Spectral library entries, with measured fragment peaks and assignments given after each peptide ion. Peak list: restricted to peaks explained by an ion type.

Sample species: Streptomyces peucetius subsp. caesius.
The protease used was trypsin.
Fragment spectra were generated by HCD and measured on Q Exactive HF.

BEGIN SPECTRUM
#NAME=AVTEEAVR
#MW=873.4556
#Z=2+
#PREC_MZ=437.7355
         m/z    rel. int.          Ion
     72.0815         5020   V immonium
     74.0608         1095   T immonium
     84.0450          918 E-H2O immonium
    143.1181        10000           a2
    158.0934          376       y1-NH3
    171.1127         3291           b2
    175.1191         2017           y1
    203.1027         1606    int TE-CO
    231.0984          844       int TE
    254.1494          355       b3-H2O
    257.1602          347       y2-NH3
    345.2247         1144           y3
    393.2129          569     y7-H2O++
    428.7317          522 precursor-H2O++
    474.2662         3733           y4
    603.3064         1573           y5
    704.3595         3752           y6
END SPECTRUM
P(correct): 0.99

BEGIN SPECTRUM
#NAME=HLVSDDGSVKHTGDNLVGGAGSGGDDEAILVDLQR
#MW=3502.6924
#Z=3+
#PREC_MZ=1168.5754
         m/z    rel. int.          Ion
    251.1503        10000           b2
    332.2085         3965       b3-H2O
    350.2191         2100           b3
    416.2615         4805           y3
    531.2896         2666           y4
    552.2778         1467           b5
    630.3587         1678           y5
    667.3050         1864           b6
    724.8375          488        b14++
    743.4442         2673           y6
    773.3493          438    b15-NH3++
    781.8600          657        b15++
    811.3607          597           b8
    829.4071          528    b16-H2O++
    838.4070         1560        b16++
    856.5172         1284           y7
    878.9385          518    b17-H2O++
    887.9416         1311        b17++
    888.4457         1920   b17++ iso1
    910.4110          715           b9
    916.4468          370        b18++
    927.5613         1218           y8
    980.4729          845        b20++
   1038.5195          533          b10
   1056.6042         1881           y9
   1162.9071         1019 precursor-NH3+++
   1171.6398         1996          y10
   1216.0568          477    b26-NH3++
   1224.5607          495        b26++
   1233.5957          701        y25++
   1343.6715          827          y12
   1400.7032         1477          y13
   1419.1962          532        y29++
   1487.7096         1074          y14
   1544.7528         2803          y15
   1577.7544          479        y32++
   1615.7697          484          y16
   1618.7649          715    y33-NH3++
   1627.2766          787        y33++
   1672.8038          964          y17
   1674.8018          658    y34-H2O++
   1729.8386         4692          y18
   1828.8876         1354          y19
   2056.0010         1124          y21
   2228.0728          510          y23
END SPECTRUM
P(correct): 0.99